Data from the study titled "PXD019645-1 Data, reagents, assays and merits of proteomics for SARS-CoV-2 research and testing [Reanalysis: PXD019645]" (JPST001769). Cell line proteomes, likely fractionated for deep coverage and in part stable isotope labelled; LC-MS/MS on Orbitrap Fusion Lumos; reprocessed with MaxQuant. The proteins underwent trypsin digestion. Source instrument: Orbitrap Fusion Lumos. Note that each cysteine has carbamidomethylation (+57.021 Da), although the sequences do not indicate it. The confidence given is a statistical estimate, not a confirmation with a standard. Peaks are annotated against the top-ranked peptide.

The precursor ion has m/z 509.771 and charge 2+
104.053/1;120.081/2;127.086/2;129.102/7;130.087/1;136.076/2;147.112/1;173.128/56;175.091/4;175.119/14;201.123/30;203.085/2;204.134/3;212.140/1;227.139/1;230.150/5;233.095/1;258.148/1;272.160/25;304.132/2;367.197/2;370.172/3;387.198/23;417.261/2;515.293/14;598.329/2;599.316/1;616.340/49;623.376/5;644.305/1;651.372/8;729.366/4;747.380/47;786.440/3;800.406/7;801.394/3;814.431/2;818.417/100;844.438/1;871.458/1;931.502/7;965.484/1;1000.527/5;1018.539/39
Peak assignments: 175.12 = y(1); 387.20 = y(3); 515.29 = y(4); 258.15 = y(4)^2; 616.34 = y(5); 747.38 = y(6); 818.42 = y(7); 931.50 = y(8); 201.12 = b(2); 272.16 = b(3); 370.17 = y(3)-NH3; 598.33 = y(5)-H2O; 599.32 = y(5)-NH3; 729.37 = y(6)-H2O; 800.41 = y(7)-H2O; 801.39 = y(7)-NH3; 173.13 = a(2); 1018.54 = parent; 175.09 = int AM-CO; 203.09 = int AM; 212.14 = int TK-H2O; 230.15 = int TK; 233.10 = int MT; 304.13 = int AMT; 104.05 = imm. M
ID: SLAMTKPDR, secure
Mods: none; Theoretical neutral mass: 1017.5277 Da; Bonds covered: 7 of 8; Neutral mass: 1017.527 Da